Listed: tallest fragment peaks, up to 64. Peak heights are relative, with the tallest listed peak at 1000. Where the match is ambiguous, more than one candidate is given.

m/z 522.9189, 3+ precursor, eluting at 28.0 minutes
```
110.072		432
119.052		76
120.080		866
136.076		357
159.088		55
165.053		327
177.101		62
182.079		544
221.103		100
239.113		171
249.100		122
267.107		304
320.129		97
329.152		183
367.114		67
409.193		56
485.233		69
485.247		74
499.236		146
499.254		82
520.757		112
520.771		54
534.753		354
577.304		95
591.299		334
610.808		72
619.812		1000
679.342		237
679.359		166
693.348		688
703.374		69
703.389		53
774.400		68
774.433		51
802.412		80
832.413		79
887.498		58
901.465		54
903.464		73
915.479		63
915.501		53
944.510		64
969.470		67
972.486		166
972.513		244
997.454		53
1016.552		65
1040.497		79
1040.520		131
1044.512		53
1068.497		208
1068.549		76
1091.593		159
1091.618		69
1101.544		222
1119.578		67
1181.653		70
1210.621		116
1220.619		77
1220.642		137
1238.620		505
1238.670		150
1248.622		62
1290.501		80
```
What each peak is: imm(H) at 110.072; imm(F) at 120.080; imm(Y) at 136.076; y1 at 182.079; a2 at 239.113; b2-H2O at 249.100; b2 at 267.107; b3-H2O at 320.129; y2 at 329.152; b8(2+) at 499.236; y4 at 499.254; b9(2+) at 534.753; b10(2+) at 591.299; b11-H2O(2+) at 610.808; b11(2+) at 619.812; b12(2+) at 693.348; a8 at 969.470; b8 at 997.454; a9 at 1040.497; b9 at 1068.497; a11 at 1210.621; b11-H2O at 1220.619; b11 at 1238.620
Proposed sequence: HEATLRCWALGFY
Reliability: 99%
Calculated monoisotopic mass: 1565.7449 Da
Share of listed intensity explained: 63%
Order not shown by the fragments: H1-E2, A3-W8

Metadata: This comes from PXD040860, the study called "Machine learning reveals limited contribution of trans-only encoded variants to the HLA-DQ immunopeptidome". Taxonomy: Homo sapiens. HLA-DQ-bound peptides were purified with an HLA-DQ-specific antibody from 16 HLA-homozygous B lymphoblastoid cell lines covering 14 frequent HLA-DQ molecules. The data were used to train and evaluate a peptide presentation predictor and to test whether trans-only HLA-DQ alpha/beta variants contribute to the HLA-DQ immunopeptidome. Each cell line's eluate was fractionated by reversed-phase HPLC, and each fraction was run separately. Conditions of this sample: run type: fraction series; strain: IHW09004; material: HLA-homozygous B lymphoblastoid cells; medium: RPMI with 15% fetal bovine serum and sodium pyruvate; extract: HLA-DQ-bound peptides (SPVL3 antibody affinity eluate); fraction: RP-HPLC fraction 26. Proteolytic digestion was not part of the sample preparation. Instrument | TripleTOF 5600.